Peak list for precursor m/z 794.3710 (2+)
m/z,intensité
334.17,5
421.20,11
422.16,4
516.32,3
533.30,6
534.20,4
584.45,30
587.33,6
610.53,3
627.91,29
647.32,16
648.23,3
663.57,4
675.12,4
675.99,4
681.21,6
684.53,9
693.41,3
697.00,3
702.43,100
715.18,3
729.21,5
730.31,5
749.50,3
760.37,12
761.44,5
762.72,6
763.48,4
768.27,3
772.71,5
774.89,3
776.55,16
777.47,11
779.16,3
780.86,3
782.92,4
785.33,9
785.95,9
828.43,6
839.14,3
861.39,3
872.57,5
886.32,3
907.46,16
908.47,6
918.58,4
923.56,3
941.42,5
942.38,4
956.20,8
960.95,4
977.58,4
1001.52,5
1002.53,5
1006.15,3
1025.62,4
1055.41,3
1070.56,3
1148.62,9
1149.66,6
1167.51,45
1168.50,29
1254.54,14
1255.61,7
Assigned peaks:
| m/z | ion |
|---|---|
| 533.30 | y4 |
| 647.32 | y5 +N |
| 760.37 | y6 +I |
| 907.46 | y7 +F |
| 1070.56 | y8 +Y |
| 1167.51 | y9 +P |
| 584.45 | y9 2+ |
| 1254.54 | y10 +S |
| 627.91 | y10 2+ |
| 684.53 | y11 2+ +L |
| 334.17 | b3 +GYL |
| 421.20 | b4 +S |
| 828.43 | b7 +PYF |
| 941.42 | b8 +I |
| 923.56 | b8-H2O |
| 785.33 | prec-H2O 2+ |
| 422.16 | b4 M+1 |
| 648.23 | y5 M+1 |
| 761.44 | y6 M+1 |
| 908.47 | y7 M+1 |
| 942.38 | b8 M+1 |
| 1168.50 | y9 M+1 |
| 1255.61 | y10 M+1 |
Candidate peptides:
1. GYLSPYFINN(+0.98)QDR, about even, 50%
2. GYLSPYFINNQ(+0.98)DR, about even, 45%
Neutral mass: 1586.727 Da

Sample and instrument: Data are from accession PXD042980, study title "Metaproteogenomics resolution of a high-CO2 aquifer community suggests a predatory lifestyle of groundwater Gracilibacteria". Filter protein extraction (SDS, sonication, TCA precipitation), SDS-PAGE with ten gel slices per lane, in-gel trypsin digestion; C18 nanoLC (82 min gradient) on LTQ Orbitrap Elite, CID top 20 DDA. Sample conditions: organism: groundwater microbial community; material: filtered groundwater biomass; setting: high-CO2 cold-water geyser groundwater; extract: SDS protein extract, in-gel tryptic digest. Proteins were subjected to digestion with trypsin. These are CID spectra acquired on LTQ Orbitrap Elite. Low-resolution MS/MS; allow 0.5 m/z on fragment masses.